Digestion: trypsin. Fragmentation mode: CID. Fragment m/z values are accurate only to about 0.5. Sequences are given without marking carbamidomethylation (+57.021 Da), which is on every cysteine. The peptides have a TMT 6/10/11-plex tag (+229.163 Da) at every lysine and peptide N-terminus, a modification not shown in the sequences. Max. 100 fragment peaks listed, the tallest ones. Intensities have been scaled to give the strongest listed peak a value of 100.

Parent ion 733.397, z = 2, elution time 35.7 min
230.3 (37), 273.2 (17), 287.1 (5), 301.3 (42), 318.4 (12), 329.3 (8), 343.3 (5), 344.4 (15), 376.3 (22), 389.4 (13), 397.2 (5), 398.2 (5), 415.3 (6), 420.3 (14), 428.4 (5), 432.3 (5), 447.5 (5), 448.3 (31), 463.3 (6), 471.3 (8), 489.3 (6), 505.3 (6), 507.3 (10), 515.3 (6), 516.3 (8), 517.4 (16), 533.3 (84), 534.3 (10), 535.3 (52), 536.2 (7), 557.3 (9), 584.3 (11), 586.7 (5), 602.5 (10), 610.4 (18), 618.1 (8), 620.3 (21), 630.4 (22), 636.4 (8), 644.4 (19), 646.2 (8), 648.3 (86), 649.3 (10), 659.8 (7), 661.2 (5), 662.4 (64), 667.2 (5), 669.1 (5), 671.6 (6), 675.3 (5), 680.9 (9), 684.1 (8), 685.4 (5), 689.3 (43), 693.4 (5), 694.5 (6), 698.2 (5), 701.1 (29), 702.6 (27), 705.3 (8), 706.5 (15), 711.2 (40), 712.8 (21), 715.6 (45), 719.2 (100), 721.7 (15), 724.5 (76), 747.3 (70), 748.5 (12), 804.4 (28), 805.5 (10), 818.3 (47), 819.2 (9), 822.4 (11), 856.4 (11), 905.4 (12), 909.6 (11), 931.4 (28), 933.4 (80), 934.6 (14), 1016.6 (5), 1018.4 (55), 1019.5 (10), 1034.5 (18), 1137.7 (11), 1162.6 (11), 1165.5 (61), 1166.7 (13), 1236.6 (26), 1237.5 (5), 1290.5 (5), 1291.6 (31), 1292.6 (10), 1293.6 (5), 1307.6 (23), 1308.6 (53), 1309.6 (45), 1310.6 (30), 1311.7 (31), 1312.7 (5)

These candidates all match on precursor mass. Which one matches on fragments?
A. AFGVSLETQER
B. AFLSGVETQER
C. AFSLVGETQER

C = AFSLVGETQER. Matches (b and y ions) = 13 for A, 16 for B and 18 for C.

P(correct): 0.99
Peak labels: {"a1+": 273.2, "y2-NH3+": 287.1, "b1+": 301.3, "a2+": 420.3, "y3+": 432.3, "b2+": 448.3, "a3+": 507.3, "y4-H2O+": 515.3, "y4+": 533.3, "y4+ isotope": 534.3, "b3+": 535.3, "b3+ isotope": 536.2, "a4+": 620.3, "b4-H2O+": 630.4, "b4+": 648.3, "b4+ isotope": 649.3, "y5+": 662.4, "y6+": 719.2, "precursor-H2O++": 724.5, "b5+": 747.3, "b5+ isotope": 748.5, "b6+": 804.4, "b6+ isotope": 805.5, "y7+": 818.3, "y7+ isotope": 819.2, "y8+": 931.4, "b7+": 933.4, "b7+ isotope": 934.6, "b8-H2O+": 1016.6, "y9+": 1018.4, "y9+ isotope": 1019.5, "b8+": 1034.5, "b9+": 1162.6, "y10+": 1165.5, "y10+ isotope": 1166.7, "b10+": 1291.6, "b10+ isotope": 1292.6}